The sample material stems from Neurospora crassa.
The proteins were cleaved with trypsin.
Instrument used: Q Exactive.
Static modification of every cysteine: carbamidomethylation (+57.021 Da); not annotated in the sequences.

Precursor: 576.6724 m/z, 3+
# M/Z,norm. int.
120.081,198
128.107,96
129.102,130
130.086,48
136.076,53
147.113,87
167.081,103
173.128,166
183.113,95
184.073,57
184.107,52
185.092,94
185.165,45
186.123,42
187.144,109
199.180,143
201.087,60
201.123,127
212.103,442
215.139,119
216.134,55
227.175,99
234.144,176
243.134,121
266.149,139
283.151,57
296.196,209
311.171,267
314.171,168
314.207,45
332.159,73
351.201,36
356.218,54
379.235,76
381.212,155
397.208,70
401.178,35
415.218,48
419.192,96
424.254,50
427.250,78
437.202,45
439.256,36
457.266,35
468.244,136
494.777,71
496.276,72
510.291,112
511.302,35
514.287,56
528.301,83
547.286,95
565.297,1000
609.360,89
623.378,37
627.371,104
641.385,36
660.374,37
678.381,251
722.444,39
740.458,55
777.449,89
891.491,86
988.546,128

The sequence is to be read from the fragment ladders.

The precursor is at m/z 576.6724, its charge is 3+, and its neutral mass is 1726.995 Da.

y ladder, read from the C-terminal end, beginning with water plus a proton (19.018):
y1 147.113: +128.095 = K
y2 234.144: +87.031 = S
y3 381.212: +147.068 = F
y4 468.244: +87.032 = S
y5 565.297: +97.053 = P
y6 678.381: +113.084 = L/I
y7 777.449: +99.068 = V
y8 891.491: +114.042 = N
y9 988.546: +97.055 = P
Spacing between the final y ion and MH+: 739.46 = a stretch of undetermined residues

b ladder, read from the N-terminal end, beginning with a proton (1.007):
b2 201.123: +200.116 = possibly L/I + S, or T + V (order not shown)
b3 314.207: +113.084 = L/I
b(n) 627.371: +313.164 = a stretch of undetermined residues
b(n) 740.458: +113.087 = L/I

The steps fix [200.116 Da]L[313.164 Da]LPNVLPSFSK, where a mass stands for residues that they leave open. Mass does not tell L from I, so L stands for either.

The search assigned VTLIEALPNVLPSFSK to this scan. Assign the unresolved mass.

Gap 200.116 -> VT (200.116)
Gap 313.164 -> IEA (313.164)
The whole peptide comes to 1726.987 Da, against 1726.995 measured.

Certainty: 99%
Assignments:
147.113: y1+
234.144: y2+
381.212: y3+
468.244: y4+
565.297: y5+
283.151: y5++
678.381: y6+
777.449: y7+
891.491: y8+
988.546: y9+
494.777: y9++
201.123: b2+
314.207: b3+
627.371: b6+
740.458: b7+
129.102: y1-H2O+
130.086: y1-NH3+
216.134: y2-H2O+
547.286: y5-H2O+
660.374: y6-H2O+
183.113: b2-H2O+
296.196: b3-H2O+
609.360: b6-H2O+
722.444: b7-H2O+
173.128: a2+
167.081: internal PS-H2O
184.107: internal PN-CO
185.092: internal PS
187.144: internal TL-CO
199.180: internal LI-CO
201.087: internal EA
212.103: internal PN
215.139: internal TL
227.175: internal LI
243.134: internal IE
311.171: internal PNV
314.171: internal IEA
332.159: internal PSF
356.218: internal LIE
419.192: internal PSFS
424.254: internal LPNV
457.266: internal TLIE
120.081: immonium F